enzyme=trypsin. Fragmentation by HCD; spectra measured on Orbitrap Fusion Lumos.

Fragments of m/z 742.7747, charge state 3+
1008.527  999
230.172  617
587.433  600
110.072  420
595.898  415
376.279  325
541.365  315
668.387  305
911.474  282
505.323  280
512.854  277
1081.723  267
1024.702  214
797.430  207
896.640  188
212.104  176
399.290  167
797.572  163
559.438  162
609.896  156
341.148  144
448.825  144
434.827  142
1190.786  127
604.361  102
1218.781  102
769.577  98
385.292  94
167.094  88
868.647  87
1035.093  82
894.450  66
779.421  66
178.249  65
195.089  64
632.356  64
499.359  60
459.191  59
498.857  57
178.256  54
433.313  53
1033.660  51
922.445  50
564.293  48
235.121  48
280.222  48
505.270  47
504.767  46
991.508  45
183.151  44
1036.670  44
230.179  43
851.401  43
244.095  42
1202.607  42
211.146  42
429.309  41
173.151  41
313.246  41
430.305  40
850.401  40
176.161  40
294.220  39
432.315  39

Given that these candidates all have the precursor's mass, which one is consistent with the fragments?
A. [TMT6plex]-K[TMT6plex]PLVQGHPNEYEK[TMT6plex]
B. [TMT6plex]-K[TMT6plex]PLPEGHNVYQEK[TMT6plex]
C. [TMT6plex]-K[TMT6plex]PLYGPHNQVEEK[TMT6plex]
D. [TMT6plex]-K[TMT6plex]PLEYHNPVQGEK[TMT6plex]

A, i.e. [TMT6plex]-K[TMT6plex]PLVQGHPNEYEK[TMT6plex].

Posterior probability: 99%
Annotation: 110.072: imm. H | 167.094: internal GH-CO | 183.151: internal PL-CO | 195.089: internal GH | 211.146: internal PL | 212.104: internal PN | 230.172: cleaved tag | 235.121: internal HP | 244.095: internal NE | 294.220: b1²⁺ | 341.148: internal PNE | 376.279: y1 | 399.290: b3²⁺ | 448.825: b4²⁺ | 504.767: y6²⁺ | 505.270: y6²⁺ isotope | 505.323: y2 | 512.854: b5²⁺ | 541.365: b6²⁺ | 559.438: a1 | 564.293: y7-H2O²⁺ | 587.433: b1 | 609.896: b7²⁺ | 632.356: internal PLVQGH | 668.387: y3 | 769.577: a3 | 779.421: y4-H2O | 797.430: y4 | 797.572: b3 | 868.647: a4 | 894.450: y5-NH3 | 896.640: b4 | 911.474: y5 | 991.508: y6-NH3 | 1008.527: y6 | 1024.702: b5 | 1081.723: b6 | 1190.786: a7 | 1202.607: y8 | 1218.781: b7